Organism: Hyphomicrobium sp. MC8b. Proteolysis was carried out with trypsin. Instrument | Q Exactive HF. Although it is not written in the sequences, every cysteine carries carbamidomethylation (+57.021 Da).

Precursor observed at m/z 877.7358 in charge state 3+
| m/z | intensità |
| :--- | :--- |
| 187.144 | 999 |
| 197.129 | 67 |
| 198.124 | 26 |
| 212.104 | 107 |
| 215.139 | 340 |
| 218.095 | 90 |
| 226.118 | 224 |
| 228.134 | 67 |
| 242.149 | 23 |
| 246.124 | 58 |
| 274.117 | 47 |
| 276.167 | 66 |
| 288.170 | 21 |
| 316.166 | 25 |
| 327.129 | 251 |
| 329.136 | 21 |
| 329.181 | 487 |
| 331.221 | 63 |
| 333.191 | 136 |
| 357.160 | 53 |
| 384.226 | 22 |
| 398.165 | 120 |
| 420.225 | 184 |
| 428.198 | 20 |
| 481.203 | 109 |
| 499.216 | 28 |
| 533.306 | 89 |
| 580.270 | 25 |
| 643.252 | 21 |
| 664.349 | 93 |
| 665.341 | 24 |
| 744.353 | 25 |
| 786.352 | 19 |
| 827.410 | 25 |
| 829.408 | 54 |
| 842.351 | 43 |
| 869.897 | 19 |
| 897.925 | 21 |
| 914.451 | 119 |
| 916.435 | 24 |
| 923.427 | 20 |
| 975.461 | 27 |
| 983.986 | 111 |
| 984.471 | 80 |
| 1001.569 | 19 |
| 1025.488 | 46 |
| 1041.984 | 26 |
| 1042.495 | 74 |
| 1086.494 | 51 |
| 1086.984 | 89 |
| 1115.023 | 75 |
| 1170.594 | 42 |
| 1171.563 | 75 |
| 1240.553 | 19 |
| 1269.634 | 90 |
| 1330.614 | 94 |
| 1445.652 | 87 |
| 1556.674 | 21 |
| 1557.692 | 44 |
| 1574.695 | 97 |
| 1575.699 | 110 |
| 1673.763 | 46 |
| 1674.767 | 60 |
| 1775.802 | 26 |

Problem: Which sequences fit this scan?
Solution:
1. TINMPNDATVEDCKQSYMLSWK - firm

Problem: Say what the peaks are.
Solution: 333.191 = y2; 420.225 = y3; 533.306 = y4; 664.349 = y5; 827.410 = y6; 914.451 = y7; 1042.495 = y8; 1170.594 = y9; 1330.614 = y10; 1445.652 = y11; 1574.695 = y12; 1673.763 = y13; 923.427 = y15²⁺; 1086.494 = y18²⁺; 215.139 = b2; 329.181 = b3; 786.352 = b7; 316.166 = y2-NH3; 1556.674 = y12-H2O; 197.129 = b2-H2O; 187.144 = a2; 212.104 = int. PN; 228.134 = int. IN; 246.124 = int. SW-CO; 274.117 = int. SW; 327.129 = int. PND; 398.165 = int. PNDA; 499.216 = int. PNDAT; 1575.699 = y12+i; 1674.767 = y13+i

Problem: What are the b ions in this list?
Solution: b2, b3 and b7.

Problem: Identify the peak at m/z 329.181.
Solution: The ion b3 accounts for m/z 329.181: the first 3 residues (TIN), charge 1+.